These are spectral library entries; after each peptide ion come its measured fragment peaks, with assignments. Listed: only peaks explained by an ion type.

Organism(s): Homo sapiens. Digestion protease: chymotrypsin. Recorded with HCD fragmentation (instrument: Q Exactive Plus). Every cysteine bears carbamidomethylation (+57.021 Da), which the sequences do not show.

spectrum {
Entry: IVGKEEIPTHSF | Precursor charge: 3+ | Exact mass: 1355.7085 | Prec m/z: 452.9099
n,m/e,Abund,label
1,959.444,191,y8
2,701.357,164,y6
3,656.361,439,b6
4,628.367,131,a6
5,622.320,194,y11^2
6,588.277,968,y5
7,572.784,287,y10^2
8,570.266,202,y5-H2O
9,491.221,131,y4
10,444.206,179,GKEE internal
11,414.235,127,VGKE internal
12,390.177,349,y3
13,372.170,187,y3-H2O
14,336.166,147,PTH internal
15,315.165,111,GKE internal
16,294.642,229,y5^2
17,253.118,137,y2
18,239.115,119,TH internal
19,213.160,295,b2
20,186.124,473,GK internal
21,185.165,999,a2
22,166.086,561,y1
23,120.081,607,immonium F
24,110.072,716,immonium H
}
How sure: 0.99

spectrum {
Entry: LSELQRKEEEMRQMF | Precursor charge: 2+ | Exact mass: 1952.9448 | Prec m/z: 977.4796
n,m/e,Abund,label
1,1242.630,234,b10
2,1227.554,94,y9
3,1113.589,139,b9
4,984.547,111,b8
5,970.416,163,y7
6,968.968,999,prec-NH3^2
7,968.474,375,prec-H2O^2
8,894.941,147,b14^2
9,886.925,74,b14-NH3^2 isotope
10,886.428,61,b14-NH3^2
11,841.367,167,y6
12,829.422,100,b13^2
13,812.897,289,y12^2
14,765.391,187,b12^2
15,727.406,99,b6
16,712.327,360,y5
17,166.087,50,y1
18,120.081,92,immonium F
}
How sure: 0.99

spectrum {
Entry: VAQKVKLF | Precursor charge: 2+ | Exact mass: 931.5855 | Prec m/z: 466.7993
n,m/e,Abund,label
1,833.525,145,y7
2,634.429,253,y5
3,417.265,355,y7^2
4,407.265,153,y3
5,373.235,228,y6-NH3^2
6,279.170,153,y2
7,171.112,360,b2
8,166.086,650,y1
9,143.118,452,a2
10,120.081,999,immonium F
11,101.071,221,immonium Q
}
How sure: 0.99